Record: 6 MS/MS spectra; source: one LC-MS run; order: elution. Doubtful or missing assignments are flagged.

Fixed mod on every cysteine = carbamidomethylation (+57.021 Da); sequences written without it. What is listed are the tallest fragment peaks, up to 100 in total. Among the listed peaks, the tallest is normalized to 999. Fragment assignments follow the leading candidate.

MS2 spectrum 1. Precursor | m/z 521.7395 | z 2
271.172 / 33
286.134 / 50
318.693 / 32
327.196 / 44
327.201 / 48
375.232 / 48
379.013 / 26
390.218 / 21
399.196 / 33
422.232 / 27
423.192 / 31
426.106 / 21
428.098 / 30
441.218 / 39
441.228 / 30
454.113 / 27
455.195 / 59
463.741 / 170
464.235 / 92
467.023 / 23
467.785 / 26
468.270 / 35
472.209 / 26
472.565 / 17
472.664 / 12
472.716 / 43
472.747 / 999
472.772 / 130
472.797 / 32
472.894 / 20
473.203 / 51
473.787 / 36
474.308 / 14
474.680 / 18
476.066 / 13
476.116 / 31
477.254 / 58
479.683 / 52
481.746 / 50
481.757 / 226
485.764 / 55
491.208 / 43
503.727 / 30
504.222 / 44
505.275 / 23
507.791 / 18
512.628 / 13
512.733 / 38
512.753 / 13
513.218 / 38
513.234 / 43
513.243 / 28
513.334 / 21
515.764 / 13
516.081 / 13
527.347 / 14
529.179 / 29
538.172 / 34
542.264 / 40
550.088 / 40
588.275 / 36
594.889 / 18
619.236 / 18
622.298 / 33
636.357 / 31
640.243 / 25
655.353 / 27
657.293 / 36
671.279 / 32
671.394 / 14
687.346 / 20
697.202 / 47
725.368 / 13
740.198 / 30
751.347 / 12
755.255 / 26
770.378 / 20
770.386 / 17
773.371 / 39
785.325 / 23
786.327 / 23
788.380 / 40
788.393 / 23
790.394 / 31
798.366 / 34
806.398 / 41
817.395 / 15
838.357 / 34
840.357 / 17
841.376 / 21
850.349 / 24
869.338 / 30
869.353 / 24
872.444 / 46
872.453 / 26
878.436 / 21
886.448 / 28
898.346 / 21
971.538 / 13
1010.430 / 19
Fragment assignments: 455.195 = y3; 671.279 = y5; 785.325 = y6; 588.275 = b5; 271.172 = y2-NH3; 687.346 = y6-H3PO4; 788.393 = y7-H3PO4; 869.338 = y7-NH3; 441.218 = b4-H2O; 657.293 = b6-H3PO4; 770.378 = b7-H3PO4; 850.349 = b7-H2O; 472.747 = parent-H3PO4++; 512.733 = parent-H2O++; 513.218 = parent-NH3++; 513.234 = parent-H2O++ isotope; 786.327 = y6 isotope
Best hit: RTNSES[Phospho]LR
Conf.: 65%
Other contenders: RTNS[Phospho]ESLR, 30%
The doubt is over which residue is modified.

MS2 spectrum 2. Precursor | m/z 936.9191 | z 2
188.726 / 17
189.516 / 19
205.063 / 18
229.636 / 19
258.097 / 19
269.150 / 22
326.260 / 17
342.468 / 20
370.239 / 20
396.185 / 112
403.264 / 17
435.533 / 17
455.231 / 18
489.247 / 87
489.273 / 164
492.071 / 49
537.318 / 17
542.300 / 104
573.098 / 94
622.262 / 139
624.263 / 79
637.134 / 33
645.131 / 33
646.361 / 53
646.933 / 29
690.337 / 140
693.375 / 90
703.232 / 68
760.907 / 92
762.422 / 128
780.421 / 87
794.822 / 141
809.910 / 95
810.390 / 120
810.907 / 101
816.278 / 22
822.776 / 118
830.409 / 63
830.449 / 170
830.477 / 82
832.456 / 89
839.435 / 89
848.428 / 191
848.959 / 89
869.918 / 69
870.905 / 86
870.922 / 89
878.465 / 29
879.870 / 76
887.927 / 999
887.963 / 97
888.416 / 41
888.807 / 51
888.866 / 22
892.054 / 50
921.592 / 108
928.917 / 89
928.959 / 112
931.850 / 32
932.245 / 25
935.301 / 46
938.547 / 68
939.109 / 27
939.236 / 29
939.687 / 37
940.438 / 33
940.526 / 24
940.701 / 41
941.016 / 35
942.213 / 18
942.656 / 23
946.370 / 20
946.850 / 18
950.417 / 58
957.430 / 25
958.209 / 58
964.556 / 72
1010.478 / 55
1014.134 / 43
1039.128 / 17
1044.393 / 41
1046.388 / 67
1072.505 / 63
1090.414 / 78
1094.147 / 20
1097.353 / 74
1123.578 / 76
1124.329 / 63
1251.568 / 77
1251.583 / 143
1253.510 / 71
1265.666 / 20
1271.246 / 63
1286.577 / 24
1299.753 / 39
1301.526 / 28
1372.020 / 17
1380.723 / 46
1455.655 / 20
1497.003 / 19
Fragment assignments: 489.273 = y5; 1010.478 = y9; 1251.568 = y12; 690.337 = y13++; 809.910 = y16++; 622.262 = b6; 1044.393 = b10; 396.185 = b5-H3PO4; 887.927 = parent-H3PO4++
Best hit: S[Phospho]SPAAKPGST[Phospho]PSRPSSAK
Conf.: 35%
Other contenders: SS[Phospho]PAAKPGST[Phospho]PSRPSSAK, 20%; S[Phospho]SPAAKPGSTPS[Phospho]RPSSAK, 15%; SS[Phospho]PAAKPGSTPS[Phospho]RPSSAK, 5%
The doubt is over which residue is modified.

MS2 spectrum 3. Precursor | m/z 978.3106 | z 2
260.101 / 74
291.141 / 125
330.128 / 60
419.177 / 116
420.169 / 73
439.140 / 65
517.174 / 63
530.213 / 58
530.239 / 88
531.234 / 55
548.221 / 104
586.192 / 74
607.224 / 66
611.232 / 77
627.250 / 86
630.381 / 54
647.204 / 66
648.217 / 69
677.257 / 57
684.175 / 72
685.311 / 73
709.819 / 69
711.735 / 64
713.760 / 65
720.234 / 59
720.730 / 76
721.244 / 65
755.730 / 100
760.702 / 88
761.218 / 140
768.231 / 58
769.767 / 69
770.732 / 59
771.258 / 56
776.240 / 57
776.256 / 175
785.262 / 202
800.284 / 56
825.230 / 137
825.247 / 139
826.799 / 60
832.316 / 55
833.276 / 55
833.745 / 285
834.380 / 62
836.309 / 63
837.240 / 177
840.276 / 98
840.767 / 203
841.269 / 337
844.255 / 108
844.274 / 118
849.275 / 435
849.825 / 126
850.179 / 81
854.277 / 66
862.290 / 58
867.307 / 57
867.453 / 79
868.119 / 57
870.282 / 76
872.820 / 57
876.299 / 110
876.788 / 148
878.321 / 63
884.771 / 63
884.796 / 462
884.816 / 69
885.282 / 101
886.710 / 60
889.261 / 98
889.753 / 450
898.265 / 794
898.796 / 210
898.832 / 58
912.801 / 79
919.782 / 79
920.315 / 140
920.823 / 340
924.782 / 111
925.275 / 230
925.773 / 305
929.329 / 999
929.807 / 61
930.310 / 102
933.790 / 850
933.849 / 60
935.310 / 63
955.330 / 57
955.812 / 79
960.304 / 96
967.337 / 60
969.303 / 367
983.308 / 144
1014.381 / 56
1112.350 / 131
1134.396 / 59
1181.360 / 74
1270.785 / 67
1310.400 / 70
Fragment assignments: 419.177 = y4; 548.221 = y5; 677.257 = y6; 844.255 = y7; 854.277 = b6; 983.308 = b7; 1112.350 = b8; 833.745 = b12++; 898.265 = b13++; 933.790 = b14++; 530.213 = y5-H2O; 627.250 = b5-H3PO4; 837.240 = b6-NH3; 1014.381 = b8-H3PO4; 1181.360 = b9-H3PO4; 1310.400 = b10-H3PO4; 720.234 = b11-H3PO4++; 760.702 = b11-NH3++; 825.230 = b12-NH3++; 849.275 = b13-H3PO4++; 889.261 = b13-H2O++; 889.753 = b13-NH3++; 884.796 = b14-H3PO4++; 924.782 = b14-H2O++; 925.275 = b14-NH3++; 929.329 = parent-H3PO4++; 969.303 = parent-H2O++; 330.128 = internal EEA; 517.174 = internal EEEE; 720.730 = b11-H3PO4++ isotope; 925.773 = b14-NH3++ isotope
Best hit: QYHES[Phospho]EEES[Phospho]EEEEAA
Conf.: 70%
Other contenders: QY[Phospho]HESEEES[Phospho]EEEEAA, 30%
The doubt is over which residue is modified.

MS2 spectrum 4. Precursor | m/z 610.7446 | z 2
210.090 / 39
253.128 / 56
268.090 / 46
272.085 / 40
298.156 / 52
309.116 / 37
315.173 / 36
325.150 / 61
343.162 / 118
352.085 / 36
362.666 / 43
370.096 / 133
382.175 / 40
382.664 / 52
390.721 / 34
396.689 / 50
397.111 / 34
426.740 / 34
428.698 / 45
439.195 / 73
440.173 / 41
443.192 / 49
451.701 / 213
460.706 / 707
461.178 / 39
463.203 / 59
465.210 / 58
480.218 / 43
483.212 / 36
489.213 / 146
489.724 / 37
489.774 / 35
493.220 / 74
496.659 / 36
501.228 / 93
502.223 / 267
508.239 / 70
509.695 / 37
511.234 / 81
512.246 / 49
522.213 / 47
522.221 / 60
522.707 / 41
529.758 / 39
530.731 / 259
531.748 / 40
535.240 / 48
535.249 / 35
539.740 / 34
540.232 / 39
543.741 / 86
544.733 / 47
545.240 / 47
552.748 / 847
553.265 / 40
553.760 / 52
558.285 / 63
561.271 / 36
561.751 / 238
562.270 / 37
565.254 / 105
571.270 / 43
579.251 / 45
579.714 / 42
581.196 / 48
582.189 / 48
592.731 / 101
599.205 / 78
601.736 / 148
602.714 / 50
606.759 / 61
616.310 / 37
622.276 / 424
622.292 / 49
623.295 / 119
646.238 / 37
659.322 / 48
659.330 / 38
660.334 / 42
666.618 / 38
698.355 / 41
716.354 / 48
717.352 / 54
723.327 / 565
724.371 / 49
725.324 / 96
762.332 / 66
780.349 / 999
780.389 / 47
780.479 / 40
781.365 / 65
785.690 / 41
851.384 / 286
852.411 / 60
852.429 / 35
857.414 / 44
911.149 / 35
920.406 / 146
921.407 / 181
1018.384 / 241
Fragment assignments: 508.239 = y3; 565.254 = y4; 622.276 = y5; 723.327 = y6; 780.349 = y7; 851.384 = y8; 1018.384 = y9; 509.695 = y9++; 370.096 = b3; 599.205 = b6; 659.330 = y6-CH4SO; 762.332 = y7-H2O; 920.406 = y9-H3PO4; 460.706 = y9-H3PO4++; 511.234 = y10-H3PO4++; 352.085 = b3-H2O; 343.162 = b4-H3PO4; 501.228 = b6-H3PO4; 581.196 = b6-H2O; 561.751 = parent-H3PO4++; 601.736 = parent-H2O++; 397.111 = internal TS[Phospho]AG
Best hit: TTS[Phospho]AGTGGM[Oxidation]WR
Conf.: 99%
Other contenders: none close
Elemental formula: C46H74N15O20PS | Precursor mass error: +4.4 ppm | Order not shown by the fragments: M9-R11

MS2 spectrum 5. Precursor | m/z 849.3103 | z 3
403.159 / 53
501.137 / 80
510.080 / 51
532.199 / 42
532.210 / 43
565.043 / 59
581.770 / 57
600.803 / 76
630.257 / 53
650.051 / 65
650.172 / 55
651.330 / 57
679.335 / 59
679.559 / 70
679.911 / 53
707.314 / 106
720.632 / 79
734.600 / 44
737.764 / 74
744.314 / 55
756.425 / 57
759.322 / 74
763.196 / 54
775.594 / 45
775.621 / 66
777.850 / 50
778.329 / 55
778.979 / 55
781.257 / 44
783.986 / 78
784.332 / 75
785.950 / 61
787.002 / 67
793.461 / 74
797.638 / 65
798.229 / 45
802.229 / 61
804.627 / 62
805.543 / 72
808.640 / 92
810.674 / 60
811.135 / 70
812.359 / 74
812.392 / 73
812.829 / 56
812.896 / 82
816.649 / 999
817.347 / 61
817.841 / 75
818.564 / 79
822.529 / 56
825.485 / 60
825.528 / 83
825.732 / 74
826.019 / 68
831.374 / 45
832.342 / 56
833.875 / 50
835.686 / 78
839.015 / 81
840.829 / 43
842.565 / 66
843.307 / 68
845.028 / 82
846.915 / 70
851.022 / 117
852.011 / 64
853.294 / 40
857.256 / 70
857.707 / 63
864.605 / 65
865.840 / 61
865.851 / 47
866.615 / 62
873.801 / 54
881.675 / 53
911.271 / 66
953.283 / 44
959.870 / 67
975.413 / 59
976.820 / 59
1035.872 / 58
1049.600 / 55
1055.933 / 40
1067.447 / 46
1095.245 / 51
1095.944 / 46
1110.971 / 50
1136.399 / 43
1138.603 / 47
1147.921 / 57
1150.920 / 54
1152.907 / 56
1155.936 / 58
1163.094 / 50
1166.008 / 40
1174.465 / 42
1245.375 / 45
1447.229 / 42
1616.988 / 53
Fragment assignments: 865.840 = y14++; 501.137 = b4; 1067.447 = y19-H3PO4++; 1150.920 = y20-H3PO4++; 403.159 = b4-H3PO4; 532.199 = b5-H3PO4; 798.229 = b7-H2O; 816.649 = parent-H3PO4+++; 843.307 = parent-H2O+++
Best hit: FS[Phospho]GEEGEIEDDES[Phospho]GTENREEK
Conf.: 65%
Other contenders: FS[Phospho]GEEGEIEDDESGT[Phospho]ENREEK, 25%
The doubt is over which residue is modified.

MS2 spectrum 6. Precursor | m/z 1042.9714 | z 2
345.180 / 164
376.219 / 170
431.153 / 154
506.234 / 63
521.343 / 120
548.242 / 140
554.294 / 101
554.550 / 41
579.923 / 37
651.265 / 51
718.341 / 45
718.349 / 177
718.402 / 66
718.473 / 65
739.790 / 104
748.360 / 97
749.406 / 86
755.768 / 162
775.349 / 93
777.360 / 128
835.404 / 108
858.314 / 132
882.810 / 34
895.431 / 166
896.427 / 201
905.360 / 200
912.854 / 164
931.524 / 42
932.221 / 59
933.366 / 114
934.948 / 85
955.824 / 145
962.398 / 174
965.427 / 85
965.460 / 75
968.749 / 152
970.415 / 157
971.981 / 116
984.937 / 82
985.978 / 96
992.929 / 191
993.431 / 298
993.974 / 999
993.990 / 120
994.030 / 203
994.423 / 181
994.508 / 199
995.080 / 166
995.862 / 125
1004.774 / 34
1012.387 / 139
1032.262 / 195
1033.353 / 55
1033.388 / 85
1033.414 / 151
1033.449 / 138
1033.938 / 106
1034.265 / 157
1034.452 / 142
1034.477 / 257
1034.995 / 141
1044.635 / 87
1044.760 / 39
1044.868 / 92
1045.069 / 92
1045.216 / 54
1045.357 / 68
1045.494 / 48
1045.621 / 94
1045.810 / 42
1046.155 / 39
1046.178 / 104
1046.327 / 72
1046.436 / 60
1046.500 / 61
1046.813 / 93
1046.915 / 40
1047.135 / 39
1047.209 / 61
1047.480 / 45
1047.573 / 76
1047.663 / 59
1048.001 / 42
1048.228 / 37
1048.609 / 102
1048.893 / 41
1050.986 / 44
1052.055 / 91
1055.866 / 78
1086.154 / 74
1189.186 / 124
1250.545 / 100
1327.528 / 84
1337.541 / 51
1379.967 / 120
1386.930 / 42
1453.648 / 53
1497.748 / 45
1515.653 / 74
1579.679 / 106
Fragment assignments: 718.349 = y6; 1250.545 = y11; 1579.679 = y14; 895.431 = y16++; 506.234 = b4; 748.360 = b6; 835.404 = b7; 345.180 = y3-NH3; 970.415 = y17-NH3++; 521.343 = b5-H3PO4; 993.974 = parent-H3PO4++; 1034.452 = parent-NH3++
Best hit: KS[Phospho]PLIESTANMDNNQSQK
Conf.: 90%
Other contenders: none close
Elemental formula: C81H138N25O35PS | Precursor mass error: +1.8 ppm | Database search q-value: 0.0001 | Order not shown by the fragments: K1-S2, P3-L4, I5-E6, T8-D12, N13-K18

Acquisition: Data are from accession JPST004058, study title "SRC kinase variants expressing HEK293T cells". Source organism: Homo sapiens. Sample conditions: strain: HEK293T; material: cell lysate; extract: TiO2 phosphopeptide enrichment. The protease here was trypsin.